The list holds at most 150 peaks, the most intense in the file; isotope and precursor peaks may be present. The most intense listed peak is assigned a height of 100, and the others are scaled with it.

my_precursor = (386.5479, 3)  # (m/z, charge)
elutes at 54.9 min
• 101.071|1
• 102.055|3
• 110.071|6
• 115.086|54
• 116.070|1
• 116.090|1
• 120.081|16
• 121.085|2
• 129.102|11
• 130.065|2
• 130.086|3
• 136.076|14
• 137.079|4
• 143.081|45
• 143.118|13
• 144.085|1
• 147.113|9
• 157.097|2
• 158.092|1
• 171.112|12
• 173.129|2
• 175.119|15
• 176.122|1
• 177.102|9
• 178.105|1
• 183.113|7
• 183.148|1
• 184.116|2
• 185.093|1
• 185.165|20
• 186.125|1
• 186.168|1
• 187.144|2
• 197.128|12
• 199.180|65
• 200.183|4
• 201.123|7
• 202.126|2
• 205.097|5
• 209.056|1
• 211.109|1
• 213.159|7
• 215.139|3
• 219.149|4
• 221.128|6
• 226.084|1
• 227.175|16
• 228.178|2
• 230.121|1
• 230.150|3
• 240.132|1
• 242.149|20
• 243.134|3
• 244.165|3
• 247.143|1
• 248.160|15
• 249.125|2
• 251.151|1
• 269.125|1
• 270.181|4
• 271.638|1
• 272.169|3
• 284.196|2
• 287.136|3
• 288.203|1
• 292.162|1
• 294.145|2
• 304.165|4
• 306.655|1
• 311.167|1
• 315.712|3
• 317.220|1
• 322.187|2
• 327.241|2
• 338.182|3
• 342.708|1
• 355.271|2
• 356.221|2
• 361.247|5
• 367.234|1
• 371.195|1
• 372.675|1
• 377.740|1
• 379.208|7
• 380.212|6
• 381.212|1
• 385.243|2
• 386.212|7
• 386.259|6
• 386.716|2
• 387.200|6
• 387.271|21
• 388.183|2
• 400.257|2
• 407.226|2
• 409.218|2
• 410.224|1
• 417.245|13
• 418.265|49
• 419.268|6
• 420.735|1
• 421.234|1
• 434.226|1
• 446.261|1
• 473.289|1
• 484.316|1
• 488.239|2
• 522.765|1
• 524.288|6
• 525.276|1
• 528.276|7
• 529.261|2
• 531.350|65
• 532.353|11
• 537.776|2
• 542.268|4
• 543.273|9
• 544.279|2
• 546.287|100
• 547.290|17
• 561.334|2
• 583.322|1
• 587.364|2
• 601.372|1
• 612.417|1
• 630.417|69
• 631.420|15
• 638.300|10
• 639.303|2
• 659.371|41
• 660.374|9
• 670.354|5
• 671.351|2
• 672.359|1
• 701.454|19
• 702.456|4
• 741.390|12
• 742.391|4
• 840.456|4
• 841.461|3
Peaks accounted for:
147.113 → y1 +K
317.220 → y3 +GL
446.261 → y4 +E
583.322 → y5 +H
292.162 → y5++
670.354 → y6 +S
741.390 → y7 +A
371.195 → y7++
840.456 → y8 +V
420.735 → y8++
171.112 → b2 +LG
417.245 → b4 +FV
129.102 → y1-H2O
130.086 → y1-NH3
143.118 → a2
102.055 → imm. E
110.071 → imm. H
120.081 → imm. F
121.085 → imm. F isotope
421.234 → y8++ isotope
742.391 → y7 isotope
841.461 → y8 isotope
Proposed peptide: LGFVASHEGLK
Confidence: 90%
Modified residues: none; Chemical formula: C53H84N14O15; Monoisotopic mass: 1156.6241 Da; Precursor mass error: -1.9 ppm; Explained intensity: 11%; Bonds covered: 8 of 10; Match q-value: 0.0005

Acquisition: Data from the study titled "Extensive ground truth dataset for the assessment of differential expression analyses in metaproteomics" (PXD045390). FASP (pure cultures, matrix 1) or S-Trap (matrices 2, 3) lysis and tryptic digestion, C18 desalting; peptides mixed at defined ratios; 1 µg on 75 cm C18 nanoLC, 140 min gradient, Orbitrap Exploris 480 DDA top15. The sample was digested using trypsin. Run on Orbitrap Exploris 480, fragmented with HCD.